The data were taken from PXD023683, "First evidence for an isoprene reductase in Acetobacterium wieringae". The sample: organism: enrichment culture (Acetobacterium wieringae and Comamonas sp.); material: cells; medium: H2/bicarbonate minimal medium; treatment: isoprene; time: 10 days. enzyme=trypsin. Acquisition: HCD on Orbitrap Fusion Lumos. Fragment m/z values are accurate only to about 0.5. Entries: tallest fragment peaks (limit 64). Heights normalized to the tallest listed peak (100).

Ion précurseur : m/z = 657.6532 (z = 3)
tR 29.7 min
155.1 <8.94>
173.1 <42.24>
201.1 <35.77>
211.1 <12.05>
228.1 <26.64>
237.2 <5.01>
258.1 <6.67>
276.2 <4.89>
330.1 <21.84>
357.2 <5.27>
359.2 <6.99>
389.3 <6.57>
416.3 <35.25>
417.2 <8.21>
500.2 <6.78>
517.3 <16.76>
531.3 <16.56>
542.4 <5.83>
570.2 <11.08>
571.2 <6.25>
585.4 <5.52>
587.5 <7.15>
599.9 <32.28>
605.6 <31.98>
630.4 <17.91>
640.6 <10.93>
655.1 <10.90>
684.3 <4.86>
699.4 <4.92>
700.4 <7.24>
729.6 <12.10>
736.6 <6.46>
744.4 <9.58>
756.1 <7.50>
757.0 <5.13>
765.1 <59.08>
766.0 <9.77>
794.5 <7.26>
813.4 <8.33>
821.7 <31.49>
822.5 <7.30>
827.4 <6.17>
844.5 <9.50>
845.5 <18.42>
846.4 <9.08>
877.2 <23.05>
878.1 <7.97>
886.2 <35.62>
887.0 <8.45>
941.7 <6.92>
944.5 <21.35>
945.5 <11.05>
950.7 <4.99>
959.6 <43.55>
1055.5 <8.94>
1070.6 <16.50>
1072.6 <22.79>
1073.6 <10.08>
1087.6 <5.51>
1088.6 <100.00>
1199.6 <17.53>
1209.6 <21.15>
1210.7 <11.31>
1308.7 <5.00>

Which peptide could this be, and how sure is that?
AEELGYVHQVTNVDGPDK, probability 0.99

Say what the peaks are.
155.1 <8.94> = ?
173.1 <42.24> = a2
201.1 <35.77> = b2
211.1 <12.05> = ?
228.1 <26.64> = ?
237.2 <5.01> = ?
258.1 <6.67> = ?
276.2 <4.89> = ?
330.1 <21.84> = b3
357.2 <5.27> = ?
359.2 <6.99> = y3
389.3 <6.57> = ?
416.3 <35.25> = y4
417.2 <8.21> = y4 iso1
500.2 <6.78> = b5
517.3 <16.76> = ?
531.3 <16.56> = y5
542.4 <5.83> = ?
570.2 <11.08> = ?
571.2 <6.25> = ?
585.4 <5.52> = ?
587.5 <7.15> = ?
599.9 <32.28> = ?
605.6 <31.98> = y11^2
630.4 <17.91> = y6
640.6 <10.93> = ?
655.1 <10.90> = y12^2
684.3 <4.86> = ?
699.4 <4.92> = ?
700.4 <7.24> = ?
729.6 <12.10> = ?
736.6 <6.46> = y13^2
744.4 <9.58> = y7
756.1 <7.50> = ?
757.0 <5.13> = ?
765.1 <59.08> = y14^2
766.0 <9.77> = ?
794.5 <7.26> = ?
813.4 <8.33> = ?
821.7 <31.49> = y15^2
822.5 <7.30> = ?
827.4 <6.17> = y8-H2O
844.5 <9.50> = ?
845.5 <18.42> = y8
846.4 <9.08> = y8 iso1
877.2 <23.05> = ?
878.1 <7.97> = ?
886.2 <35.62> = y16^2
887.0 <8.45> = ?
941.7 <6.92> = ?
944.5 <21.35> = y9
945.5 <11.05> = y9 iso1
950.7 <4.99> = y17^2
959.6 <43.55> = ?
1055.5 <8.94> = ?
1070.6 <16.50> = ?
1072.6 <22.79> = y10
1073.6 <10.08> = y10 iso1
1087.6 <5.51> = ?
1088.6 <100.00> = ?
1199.6 <17.53> = ?
1209.6 <21.15> = y11
1210.7 <11.31> = y11 iso1
1308.7 <5.00> = y12

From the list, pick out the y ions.
y3, y4, y5, y6, y7, y8, y9, y10, y11, y12, y13, y14, y15, y16 and y17.

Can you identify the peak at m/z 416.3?
The peak at m/z 416.3 is y4: the last 4 residues (GPDK), charge 1+.

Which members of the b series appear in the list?
b2, b3 and b5.

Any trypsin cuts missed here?
It has none.